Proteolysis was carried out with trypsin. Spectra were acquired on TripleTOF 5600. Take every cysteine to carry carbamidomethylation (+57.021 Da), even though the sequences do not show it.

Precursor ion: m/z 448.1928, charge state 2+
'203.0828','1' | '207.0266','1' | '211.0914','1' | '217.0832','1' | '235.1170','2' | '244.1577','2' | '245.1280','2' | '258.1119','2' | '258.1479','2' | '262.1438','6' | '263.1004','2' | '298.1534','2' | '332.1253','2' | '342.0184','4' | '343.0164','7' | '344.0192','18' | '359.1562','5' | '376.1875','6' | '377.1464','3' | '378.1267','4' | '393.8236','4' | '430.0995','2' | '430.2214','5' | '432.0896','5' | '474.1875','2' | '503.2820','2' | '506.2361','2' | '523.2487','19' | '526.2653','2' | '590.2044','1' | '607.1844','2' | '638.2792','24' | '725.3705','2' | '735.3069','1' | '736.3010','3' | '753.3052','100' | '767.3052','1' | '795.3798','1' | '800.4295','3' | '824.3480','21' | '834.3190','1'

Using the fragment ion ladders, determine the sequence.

For the precursor at m/z 448.1928 in charge state 2+, the neutral mass is 894.371 Da.

y-ion ladder, read starting at the C-terminus, from H2O plus a proton (19.018):
y2 262.1438: +243.1260 = perhaps D + K, or R + S (order unknown)
y3 376.1875: +114.0437 = N
y4 523.2487: +147.0612 = F
y5 638.2792: +115.0305 = D
y6 753.3052: +115.0260 = D
y7 824.3480: +71.0428 = A
Going from the last y ion to the whole peptide (MH+): 71.03 = A

What the steps support is AADDFN(243.1260 Da); they leave the rest open.

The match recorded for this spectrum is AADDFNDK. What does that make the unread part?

DK weighs 243.122, for the gap of 243.1260.
Its calculated mass is 894.372 Da, and the precursor gives 894.371.

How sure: secure, 99%
Peak identities: [(258.1119, "b3"), (262.1438, "y2"), (359.1562, "y3-NH3"), (376.1875, "y3"), (377.1464, "int. DFN"), (506.2361, "y4-NH3"), (523.2487, "y4"), (638.2792, "y5"), (735.3069, "y6-H2O"), (753.3052, "y6"), (824.3480, "y7")]